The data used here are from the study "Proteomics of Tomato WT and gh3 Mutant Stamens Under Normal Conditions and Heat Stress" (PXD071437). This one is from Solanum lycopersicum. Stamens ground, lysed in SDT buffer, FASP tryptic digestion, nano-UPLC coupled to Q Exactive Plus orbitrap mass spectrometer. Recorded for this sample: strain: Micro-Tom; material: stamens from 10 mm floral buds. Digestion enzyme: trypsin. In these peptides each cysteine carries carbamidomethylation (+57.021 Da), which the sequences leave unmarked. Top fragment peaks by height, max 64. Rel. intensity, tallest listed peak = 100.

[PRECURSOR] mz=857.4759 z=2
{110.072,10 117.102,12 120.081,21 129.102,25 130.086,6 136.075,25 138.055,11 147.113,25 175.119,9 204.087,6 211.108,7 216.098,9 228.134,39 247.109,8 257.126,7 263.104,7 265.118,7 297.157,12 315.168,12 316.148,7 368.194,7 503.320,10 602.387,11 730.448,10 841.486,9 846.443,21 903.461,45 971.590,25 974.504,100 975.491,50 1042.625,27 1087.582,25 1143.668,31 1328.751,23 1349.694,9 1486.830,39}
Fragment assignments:
y(1) +K	147.11
y(5)	503.32
y(6) +V	602.39
y(7) +Q	730.45
y(9) +LQ	971.59
y(10) +A	1042.63
y(11) +T	1143.67
y(13) +GQ	1328.75
y(15) +SA	1486.83
b(2) +VQ	228.13
b(3) +S	315.17
y(1)-H2O	129.10
y(1)-NH3	130.09
y(8)-NH3	841.49
b(2)-NH3	211.11
b(3)-H2O	297.16
b(4)-H2O	368.19
int QS	216.10
int QQ	257.13
Interpretation: VQSAGQTALQQVGSVIK (prob. 99%)
Modified residues: none
Chemical formula: C73H128N22O25
Calculated monoisotopic mass: 1712.9421 Da
Precursor mass error: -2.8 ppm
Protein: TOG domain-containing protein (LOC101246338, A0A3Q7G4A9)
Species: Solanum lycopersicum
Another precursor seems to contribute: YTVDFIAGGATQNSIR (2+), giving y(1) 175.12, b(2) 265.12, y(8) 846.44, y(9) 903.46, y(10) 974.50, y(11) 1087.58